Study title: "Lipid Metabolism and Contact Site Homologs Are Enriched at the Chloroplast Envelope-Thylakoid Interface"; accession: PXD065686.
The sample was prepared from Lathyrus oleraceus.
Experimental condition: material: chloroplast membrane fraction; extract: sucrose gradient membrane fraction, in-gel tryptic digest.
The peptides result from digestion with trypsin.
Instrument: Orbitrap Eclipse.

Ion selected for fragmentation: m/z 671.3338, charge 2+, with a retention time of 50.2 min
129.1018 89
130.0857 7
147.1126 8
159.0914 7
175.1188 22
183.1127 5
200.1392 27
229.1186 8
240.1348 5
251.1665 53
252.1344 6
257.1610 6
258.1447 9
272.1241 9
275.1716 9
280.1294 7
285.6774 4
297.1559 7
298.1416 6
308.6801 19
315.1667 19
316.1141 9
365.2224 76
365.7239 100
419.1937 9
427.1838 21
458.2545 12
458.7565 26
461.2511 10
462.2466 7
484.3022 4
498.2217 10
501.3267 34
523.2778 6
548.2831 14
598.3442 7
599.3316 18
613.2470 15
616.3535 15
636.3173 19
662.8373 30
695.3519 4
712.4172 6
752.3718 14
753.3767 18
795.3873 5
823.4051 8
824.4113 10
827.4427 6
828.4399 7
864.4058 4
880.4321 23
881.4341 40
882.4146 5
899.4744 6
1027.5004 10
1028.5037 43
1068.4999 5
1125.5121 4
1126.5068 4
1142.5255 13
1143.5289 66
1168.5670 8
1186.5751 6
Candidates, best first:
* AKDFGAGFSWQK, 99%
Formula: C63H88N16O17
Matched intensity: 27%
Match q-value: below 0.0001
Protein match: NAD(P)-binding domain-containing protein (KIW84_075688, A0A9D4ZZT6)
Species: Pisum sativum
Observed mass: 1340.653 Da
Labelled peaks: y1-H2O (129.1018) | b2 (200.1392) | y8 (880.4321) | b3 (315.1667) | y6 (752.3718) | y4 (548.2831) | y10 (1142.5255) | y9 (1027.5004) | y3 (461.2511) | y2 (275.1716) | y2-NH3 (258.1447) | y1 (147.1126) | y7 (823.4051) | imm. W (159.0914) | b3-H2O (297.1559) | y1-NH3 (130.0857) | y2-H2O (257.1610) | b3-NH3 (298.1416) | b2-NH3 (183.1127) | y5 (695.3519)